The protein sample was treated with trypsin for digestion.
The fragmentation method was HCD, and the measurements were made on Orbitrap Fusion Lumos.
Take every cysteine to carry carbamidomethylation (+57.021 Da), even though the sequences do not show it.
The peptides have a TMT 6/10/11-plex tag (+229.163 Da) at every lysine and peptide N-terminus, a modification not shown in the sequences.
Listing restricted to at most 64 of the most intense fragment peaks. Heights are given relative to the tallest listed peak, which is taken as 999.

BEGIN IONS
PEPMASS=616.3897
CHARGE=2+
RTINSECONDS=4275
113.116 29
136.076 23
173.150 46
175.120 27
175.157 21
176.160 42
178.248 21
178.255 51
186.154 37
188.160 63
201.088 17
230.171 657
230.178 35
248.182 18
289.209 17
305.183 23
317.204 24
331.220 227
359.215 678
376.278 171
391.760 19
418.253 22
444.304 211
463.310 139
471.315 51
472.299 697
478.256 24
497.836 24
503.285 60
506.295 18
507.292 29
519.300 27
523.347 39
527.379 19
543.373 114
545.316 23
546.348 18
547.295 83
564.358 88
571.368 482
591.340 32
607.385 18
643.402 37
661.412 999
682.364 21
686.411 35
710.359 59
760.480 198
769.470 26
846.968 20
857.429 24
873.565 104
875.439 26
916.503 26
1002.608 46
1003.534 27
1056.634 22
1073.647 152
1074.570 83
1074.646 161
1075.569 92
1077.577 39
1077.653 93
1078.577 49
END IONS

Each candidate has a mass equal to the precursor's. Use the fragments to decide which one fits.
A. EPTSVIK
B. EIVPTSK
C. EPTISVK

B, peptide EIVPTSK.

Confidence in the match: almost certain, 99%
Peak assignments:
- y(1), 376.278
- y(2), 463.310
- y(3), 564.358
- y(4), 661.412
- y(5), 760.480
- y(6), 873.565
- b(1), 359.215
- b(2), 472.299
- b(3), 571.368
- b(5), 769.470
- y(3)-H2O, 546.348
- y(4)-H2O, 643.402
- a(1), 331.220
- a(2), 444.304
- a(3), 543.373
- p-H2O++, 607.385
- cleaved tag, 230.171